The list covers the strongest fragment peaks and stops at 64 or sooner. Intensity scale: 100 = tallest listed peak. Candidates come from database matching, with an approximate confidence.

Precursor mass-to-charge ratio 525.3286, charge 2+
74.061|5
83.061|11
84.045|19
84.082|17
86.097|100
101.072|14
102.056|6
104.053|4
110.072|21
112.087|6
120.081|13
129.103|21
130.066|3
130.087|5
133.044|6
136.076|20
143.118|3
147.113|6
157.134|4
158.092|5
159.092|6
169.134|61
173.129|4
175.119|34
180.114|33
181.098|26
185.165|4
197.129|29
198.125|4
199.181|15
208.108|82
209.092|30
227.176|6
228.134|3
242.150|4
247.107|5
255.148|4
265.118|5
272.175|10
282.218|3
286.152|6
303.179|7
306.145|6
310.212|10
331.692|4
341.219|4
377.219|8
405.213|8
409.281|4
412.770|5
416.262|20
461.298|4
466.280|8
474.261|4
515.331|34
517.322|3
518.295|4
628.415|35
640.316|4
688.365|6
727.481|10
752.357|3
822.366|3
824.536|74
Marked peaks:
- y1+, 175.119
- y2+, 303.179
- y3+, 416.262
- y4+, 515.331
- y5+, 628.415
- y6+, 727.481
- y7+, 824.536
- y7++, 412.770
- y8++, 461.298
- y1-NH3+, 158.092
- y2-NH3+, 286.152
- b2-H2O+, 208.108
- b2-NH3+, 209.092
- b3-NH3+, 306.145
- b4-NH3+, 405.213
- b5-NH3+, 518.295
- a1+, 101.072
- a2+, 198.125
- int. PV-CO, 169.134
- int. PV, 197.129
- int. LQ, 242.150
- int. PVI, 310.212
- int. VLQ, 341.219
- int. PVIV, 409.281
- imm. Q-NH3, 84.045
- imm. L/I, 86.097
- imm. R-NH3, 112.087
Candidates, best first:
1) QPPVIVLQR (99%)
PTMs: none
Precursor mass error: +3.2 ppm
Explained intensity: 66%
Bonds covered: 8 of 8
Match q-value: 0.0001
Protein match: Serine protease HTRA1 (Htra1, Q9R118)
Taxon: Mus musculus
Precursor neutral mass: 1048.643 Da

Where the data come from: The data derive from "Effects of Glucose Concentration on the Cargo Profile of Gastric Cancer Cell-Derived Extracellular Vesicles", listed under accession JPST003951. The sample comes from Mus musculus. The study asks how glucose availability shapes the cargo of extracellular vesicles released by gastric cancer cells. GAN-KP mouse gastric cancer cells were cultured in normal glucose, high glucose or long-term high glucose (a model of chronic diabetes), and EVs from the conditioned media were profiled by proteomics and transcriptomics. The proteins had been digested by trypsin. Instrument used: Q Exactive.